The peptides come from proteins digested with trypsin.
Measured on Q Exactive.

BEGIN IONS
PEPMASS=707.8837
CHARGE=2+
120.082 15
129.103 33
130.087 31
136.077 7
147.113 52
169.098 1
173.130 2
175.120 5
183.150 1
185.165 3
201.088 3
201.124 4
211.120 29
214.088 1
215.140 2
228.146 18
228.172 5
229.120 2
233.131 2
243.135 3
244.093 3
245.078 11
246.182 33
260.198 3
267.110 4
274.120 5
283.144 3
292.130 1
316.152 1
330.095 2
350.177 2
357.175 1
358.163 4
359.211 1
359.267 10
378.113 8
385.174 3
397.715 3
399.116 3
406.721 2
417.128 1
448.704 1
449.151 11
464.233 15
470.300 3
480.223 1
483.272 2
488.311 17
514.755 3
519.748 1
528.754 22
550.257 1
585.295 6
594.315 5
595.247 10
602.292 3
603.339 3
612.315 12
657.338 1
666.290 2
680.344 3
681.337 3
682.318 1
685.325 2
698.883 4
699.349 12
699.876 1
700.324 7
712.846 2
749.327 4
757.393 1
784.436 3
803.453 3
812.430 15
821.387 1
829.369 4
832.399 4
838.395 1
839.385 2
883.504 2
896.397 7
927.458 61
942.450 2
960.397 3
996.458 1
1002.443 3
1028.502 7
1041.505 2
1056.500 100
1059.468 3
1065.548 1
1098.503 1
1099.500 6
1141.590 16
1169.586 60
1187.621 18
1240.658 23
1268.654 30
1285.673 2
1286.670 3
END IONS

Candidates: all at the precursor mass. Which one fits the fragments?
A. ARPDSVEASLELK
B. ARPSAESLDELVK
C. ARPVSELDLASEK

Answer: B (ARPSAESLDELVK).

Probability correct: 0.99
What each peak is: 147.113 is y1, 246.182 is y2, 359.267 is y3, 488.311 is y4, 603.339 is y5, 803.453 is y7, 1187.621 is y11, 594.315 is y11^2+, 228.146 is b2, 483.272 is b5, 612.315 is b6, 699.349 is b7, 350.177 is b7^2+, 812.430 is b8, 406.721 is b8^2+, 927.458 is b9, 464.233 is b9^2+, 1056.500 is b10, 528.754 is b10^2+, 1169.586 is b11, 585.295 is b11^2+, 1268.654 is b12, 129.103 is y1-H2O, 130.087 is y1-NH3, 228.172 is y2-H2O, 470.300 is y4-H2O, 211.120 is b2-NH3, 681.337 is b7-H2O, 682.318 is b7-NH3, 397.715 is b8-H2O^2+, 519.748 is b10-H2O^2+, 784.436 is a8, 1028.502 is a10, 1141.590 is a11, 1240.658 is a12, 698.883 is parent-H2O^2+, 173.130 is int(SL-CO), 201.088 is int(AE), 201.124 is int(SL), 215.140 is int(EL-CO), 229.120 is int(LD), 243.135 is int(EL), 245.078 is int(DE), 316.152 is int(SLD), 358.163 is int(LDE), 385.174 is int(PSAE)